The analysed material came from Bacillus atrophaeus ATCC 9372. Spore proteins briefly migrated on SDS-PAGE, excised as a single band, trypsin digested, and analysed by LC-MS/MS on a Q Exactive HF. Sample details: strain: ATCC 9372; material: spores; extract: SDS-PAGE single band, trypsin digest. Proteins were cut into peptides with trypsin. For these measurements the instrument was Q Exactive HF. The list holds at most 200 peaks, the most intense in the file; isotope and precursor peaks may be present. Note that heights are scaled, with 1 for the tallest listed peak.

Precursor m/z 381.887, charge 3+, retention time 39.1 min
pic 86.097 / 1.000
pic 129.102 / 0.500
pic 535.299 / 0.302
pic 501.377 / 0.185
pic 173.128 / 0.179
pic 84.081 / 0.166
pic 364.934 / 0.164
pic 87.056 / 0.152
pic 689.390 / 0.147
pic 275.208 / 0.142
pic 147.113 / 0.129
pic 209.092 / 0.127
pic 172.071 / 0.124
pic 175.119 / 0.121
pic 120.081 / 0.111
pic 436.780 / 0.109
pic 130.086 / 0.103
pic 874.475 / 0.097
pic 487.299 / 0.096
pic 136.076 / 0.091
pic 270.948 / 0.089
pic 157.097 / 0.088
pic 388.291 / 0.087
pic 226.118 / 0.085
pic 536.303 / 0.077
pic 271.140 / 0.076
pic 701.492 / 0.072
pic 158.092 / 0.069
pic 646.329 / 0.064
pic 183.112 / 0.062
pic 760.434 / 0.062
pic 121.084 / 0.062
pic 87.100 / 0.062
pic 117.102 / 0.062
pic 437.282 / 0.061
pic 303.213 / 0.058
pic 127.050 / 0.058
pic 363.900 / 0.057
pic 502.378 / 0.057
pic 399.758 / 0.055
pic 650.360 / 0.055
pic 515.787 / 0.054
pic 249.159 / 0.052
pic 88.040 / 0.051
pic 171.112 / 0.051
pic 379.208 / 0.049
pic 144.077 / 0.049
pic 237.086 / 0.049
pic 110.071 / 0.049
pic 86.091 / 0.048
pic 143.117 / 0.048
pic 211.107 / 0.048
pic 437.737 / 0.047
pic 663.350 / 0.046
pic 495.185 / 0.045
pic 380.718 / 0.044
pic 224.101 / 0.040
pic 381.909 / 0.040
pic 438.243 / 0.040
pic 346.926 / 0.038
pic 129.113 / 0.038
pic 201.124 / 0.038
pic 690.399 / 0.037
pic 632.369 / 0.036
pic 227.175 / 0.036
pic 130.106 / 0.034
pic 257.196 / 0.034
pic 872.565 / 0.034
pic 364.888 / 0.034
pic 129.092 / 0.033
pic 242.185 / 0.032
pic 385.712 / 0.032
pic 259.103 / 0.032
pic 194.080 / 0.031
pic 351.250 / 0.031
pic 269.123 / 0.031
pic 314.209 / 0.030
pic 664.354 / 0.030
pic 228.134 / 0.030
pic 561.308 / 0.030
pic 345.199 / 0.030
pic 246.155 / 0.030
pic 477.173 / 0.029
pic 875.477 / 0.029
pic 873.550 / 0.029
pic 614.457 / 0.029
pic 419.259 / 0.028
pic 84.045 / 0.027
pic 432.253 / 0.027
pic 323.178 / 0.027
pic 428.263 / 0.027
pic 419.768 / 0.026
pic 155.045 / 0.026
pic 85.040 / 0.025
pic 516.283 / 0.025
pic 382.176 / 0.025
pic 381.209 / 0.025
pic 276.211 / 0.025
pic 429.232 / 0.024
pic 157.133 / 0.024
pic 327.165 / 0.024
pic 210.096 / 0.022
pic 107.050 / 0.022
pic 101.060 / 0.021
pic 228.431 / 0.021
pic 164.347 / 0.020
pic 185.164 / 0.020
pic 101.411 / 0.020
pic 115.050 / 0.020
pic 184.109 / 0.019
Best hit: IGVNAGSLEKR
Probability: 99%
Formula: C48H86N16O16
Share of listed intensity explained: 33%
Bonds covered: 9 of 10
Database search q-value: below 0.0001
Protein match: 4-hydroxy-3-methylbut-2-en-1-yl diphosphate synthase (flavodoxin) (ispG, A0ABM5LZ20)
Protein positions: 132-142
Order taken from the database: S7-L8
Fragment ions: 84.045 -> E-H2O immonium, 84.081 -> K-NH3 immonium, 86.097 -> L/I immonium, 87.056 -> N immonium, 87.100 -> L/I immonium 13C, 129.113 -> R immonium, 143.117 -> a2, 158.092 -> y1-NH3, 171.112 -> b2, 175.119 -> y1, 242.185 -> a3, 271.140 -> int(GVN), 303.213 -> y2, 345.199 -> y6^2+, 429.232 -> y8-NH3^2+, 432.253 -> y3, 437.737 -> y8^2+, 438.243 -> y8^2+ 13C, 515.787 -> y10^2+, 632.369 -> y5, 689.390 -> y6, 690.399 -> y6 13C, 760.434 -> y7, 874.475 -> y8, 875.477 -> y8 13C